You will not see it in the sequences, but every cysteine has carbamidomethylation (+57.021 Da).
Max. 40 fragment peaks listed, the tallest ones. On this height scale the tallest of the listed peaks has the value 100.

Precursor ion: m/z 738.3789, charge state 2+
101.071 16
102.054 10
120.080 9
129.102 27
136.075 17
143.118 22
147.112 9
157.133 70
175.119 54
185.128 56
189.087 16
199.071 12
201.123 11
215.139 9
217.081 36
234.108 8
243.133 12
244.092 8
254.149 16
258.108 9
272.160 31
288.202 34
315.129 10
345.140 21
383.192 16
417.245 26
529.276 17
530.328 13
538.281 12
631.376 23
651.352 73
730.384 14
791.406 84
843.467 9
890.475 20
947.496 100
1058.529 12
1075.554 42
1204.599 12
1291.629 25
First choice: ALSEQGVCTLEIR
Probability: 0.99
PTMs: only the fixed ones
Theoretical neutral mass: 1474.7450 Da
Precursor error: -1.2 ppm
Backbone bonds with an ion: 11 of 12
Taxon: Homo sapiens
Labelled peaks: 101.071 is imm Q, 102.054 is imm E, 157.133 is a2, 175.119 is y1, 185.128 is b2, 189.087 is SE-CO internal, 199.071 is SE-H2O internal, 201.123 is LS internal, 215.139 is TL internal, 217.081 is SE internal, 243.133 is LE internal, 254.149 is b3-H2O, 258.108 is EQ internal, 272.160 is b3, 288.202 is y2, 315.129 is EQG internal, 345.140 is SEQ internal, 383.192 is b4-H2O, 417.245 is y3, 529.276 is y9-H2O++, 530.328 is y4, 538.281 is y9++, 631.376 is y5, 791.406 is y6, 890.475 is y7, 947.496 is y8, 1058.529 is y9-NH3, 1075.554 is y9, 1204.599 is y10, 1291.629 is y11

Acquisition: Sample organism: Homo sapiens. The peptides come from proteins digested with trypsin. Fragmentation by HCD.